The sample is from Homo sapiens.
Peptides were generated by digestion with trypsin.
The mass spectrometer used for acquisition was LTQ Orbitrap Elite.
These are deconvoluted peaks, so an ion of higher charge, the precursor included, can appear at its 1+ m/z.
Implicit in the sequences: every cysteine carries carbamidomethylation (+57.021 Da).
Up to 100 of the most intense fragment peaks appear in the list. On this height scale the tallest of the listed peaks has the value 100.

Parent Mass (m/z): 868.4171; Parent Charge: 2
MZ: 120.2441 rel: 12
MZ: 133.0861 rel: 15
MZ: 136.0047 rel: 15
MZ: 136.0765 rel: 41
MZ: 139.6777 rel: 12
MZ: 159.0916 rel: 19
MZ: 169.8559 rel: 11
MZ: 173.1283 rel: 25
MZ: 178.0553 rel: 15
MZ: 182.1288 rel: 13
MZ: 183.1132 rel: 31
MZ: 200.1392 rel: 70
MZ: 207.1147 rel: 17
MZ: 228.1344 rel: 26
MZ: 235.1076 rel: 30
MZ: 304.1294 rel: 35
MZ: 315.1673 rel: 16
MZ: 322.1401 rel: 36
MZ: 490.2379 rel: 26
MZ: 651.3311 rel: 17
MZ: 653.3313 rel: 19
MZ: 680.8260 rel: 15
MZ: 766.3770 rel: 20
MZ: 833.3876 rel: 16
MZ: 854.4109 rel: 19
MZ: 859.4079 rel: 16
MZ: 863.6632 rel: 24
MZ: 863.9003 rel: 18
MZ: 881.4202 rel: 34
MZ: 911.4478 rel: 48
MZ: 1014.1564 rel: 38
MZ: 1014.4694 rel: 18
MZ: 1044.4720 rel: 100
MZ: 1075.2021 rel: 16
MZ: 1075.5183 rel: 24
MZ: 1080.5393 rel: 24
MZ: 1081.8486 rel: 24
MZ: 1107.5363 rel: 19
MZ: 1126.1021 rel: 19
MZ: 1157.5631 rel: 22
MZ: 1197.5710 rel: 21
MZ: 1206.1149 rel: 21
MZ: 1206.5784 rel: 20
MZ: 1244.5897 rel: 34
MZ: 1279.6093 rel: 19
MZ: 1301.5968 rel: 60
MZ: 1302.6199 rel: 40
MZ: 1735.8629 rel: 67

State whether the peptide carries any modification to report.
Nope.

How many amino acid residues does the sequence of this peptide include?
15 residues.

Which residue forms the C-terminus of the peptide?
R, that is, arginine.

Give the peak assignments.
* 490.24 = y4
* 766.38 = y6 +YI
* 881.42 = y7 +D
* 1044.47 = y8 +Y
* 1157.56 = y9 +L
* 1244.59 = y10 +S
* 1301.60 = y11 +G
* 235.11 = b2 +YA
* 322.14 = b3 +S
* 304.13 = b3-H2O
* 207.11 = a2
* 859.41 = precursor-H2O^2+
* 315.17 = int. INS
* 136.08 = immonium Y

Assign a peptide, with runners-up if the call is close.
{"YASLGSLYDYINSNR": 0.99}

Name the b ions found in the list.
b2 and b3.

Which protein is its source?
Mitogen-activated protein kinase kinase kinase 20 (MAP3K20, Q9NYL2), residues 84 to 98.